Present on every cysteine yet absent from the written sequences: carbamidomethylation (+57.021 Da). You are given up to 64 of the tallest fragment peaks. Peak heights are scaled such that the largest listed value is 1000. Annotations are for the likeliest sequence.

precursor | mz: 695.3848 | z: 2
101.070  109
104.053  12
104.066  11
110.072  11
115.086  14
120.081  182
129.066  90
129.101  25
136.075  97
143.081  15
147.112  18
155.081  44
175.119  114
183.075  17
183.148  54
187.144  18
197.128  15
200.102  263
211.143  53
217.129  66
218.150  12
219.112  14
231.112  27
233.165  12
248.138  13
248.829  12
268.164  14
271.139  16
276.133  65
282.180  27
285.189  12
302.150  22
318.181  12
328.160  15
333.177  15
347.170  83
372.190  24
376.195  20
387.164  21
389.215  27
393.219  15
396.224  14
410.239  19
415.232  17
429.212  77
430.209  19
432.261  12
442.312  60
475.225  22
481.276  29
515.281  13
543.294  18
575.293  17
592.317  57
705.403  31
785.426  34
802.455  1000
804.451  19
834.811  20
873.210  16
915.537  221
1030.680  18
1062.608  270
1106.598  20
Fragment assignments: 175.119 y(1), 393.219 y(3), 592.317 y(5), 705.403 y(6), 802.455 y(7), 915.537 y(8), 1062.608 y(9), 129.066 b(2), 200.102 b(3), 328.160 b(4), 475.225 b(5), 376.195 y(3)-NH3, 575.293 y(5)-NH3, 785.426 y(7)-NH3, 101.070 a(2), 115.086 int(AA-CO), 143.081 int(AA), 183.148 int(LP-CO), 211.143 int(LP), 219.112 int(AF), 248.138 int(QF-CO), 271.139 int(AAQ), 276.133 int(QF), 282.180 int(PLA), 347.170 int(AQF), 389.215 int(QFL), 410.239 int(PLAQ), 481.276 int(PLAQA), 120.081 immonium F
What it could be:
1) GAAQFLPLAQAFR: 0.99
Mods: none | Formula: C65H100N18O16 | Calculated mass: 1388.7565 Da | Precursor mass error: -1.0 ppm | Explained intensity: 78% | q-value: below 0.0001 | Source protein: Uncharacterized protein (HMPREF9195_02279, A0AA87TE37) | Position in protein: 80-92 | Order taken from the database: G1-A2, A9-Q10, A11-F12

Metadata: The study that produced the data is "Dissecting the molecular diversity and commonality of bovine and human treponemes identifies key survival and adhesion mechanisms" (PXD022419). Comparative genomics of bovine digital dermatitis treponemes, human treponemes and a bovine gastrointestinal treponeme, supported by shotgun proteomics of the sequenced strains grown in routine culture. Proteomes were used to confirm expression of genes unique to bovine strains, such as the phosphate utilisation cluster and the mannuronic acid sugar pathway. The sample: material: cell pellet. Protease: trypsin. MS instrument: Q Exactive.